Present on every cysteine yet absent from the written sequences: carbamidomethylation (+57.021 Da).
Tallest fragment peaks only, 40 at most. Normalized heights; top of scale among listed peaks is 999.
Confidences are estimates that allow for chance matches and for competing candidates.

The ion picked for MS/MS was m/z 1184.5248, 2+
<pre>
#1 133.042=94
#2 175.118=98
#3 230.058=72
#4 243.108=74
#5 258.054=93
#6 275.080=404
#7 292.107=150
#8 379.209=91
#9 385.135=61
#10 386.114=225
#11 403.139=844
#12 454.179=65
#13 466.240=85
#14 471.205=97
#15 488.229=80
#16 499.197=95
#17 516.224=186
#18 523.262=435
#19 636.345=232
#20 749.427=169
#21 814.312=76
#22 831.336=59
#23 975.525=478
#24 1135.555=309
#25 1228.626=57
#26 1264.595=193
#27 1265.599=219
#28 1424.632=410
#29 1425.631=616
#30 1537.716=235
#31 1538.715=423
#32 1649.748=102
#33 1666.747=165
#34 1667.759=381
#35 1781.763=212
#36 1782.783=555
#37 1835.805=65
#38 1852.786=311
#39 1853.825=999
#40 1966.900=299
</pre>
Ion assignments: y1 +R (175.118); y3 +GF (379.209); y4 +S (466.240); y5 +G (523.262); y6 +L (636.345); y7 +L (749.427); y9 +PE (975.525); y10 +C (1135.555); y11 +E (1264.595); y12 +C (1424.632); y13 +L (1537.716); y14 +E (1666.747); y15 +D (1781.763); b2 +CN (275.080); b3 +Q (403.139); b4 +I (516.224); b7 +ADE (831.336); y14-NH3 (1649.748); y16-NH3 (1835.805); b2-NH3 (258.054); b3-H2O (385.135); b3-NH3 (386.114); b4-NH3 (499.197); b7-NH3 (814.312); a1 (133.042); a4 (488.229); NQ internal (243.108); y11 M+1 (1265.599); y12 M+1 (1425.631); y13 M+1 (1538.715)
Best hit: CNQIADELCECPELLGSGFR (confident, 99%)
PTMs: only the fixed ones; Chemical formula: C97H154N28O35S3; Monoisotopic mass: 2367.0294 Da; Error: +2.4 ppm; Protein: Glutamate--cysteine ligase catalytic subunit (Gclc, P97494); Location: 605-624; Protein's organism: Mus musculus; Measured neutral mass: 2367.035 Da

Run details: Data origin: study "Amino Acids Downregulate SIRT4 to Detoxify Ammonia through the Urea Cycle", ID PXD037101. Source species: Mus musculus. Sample conditions: material: liver; extract: carbamyl-lysine peptide immunoenrichment. Cleaved with trypsin. Peptides were fragmented with HCD and the spectra were recorded on Orbitrap Fusion Lumos.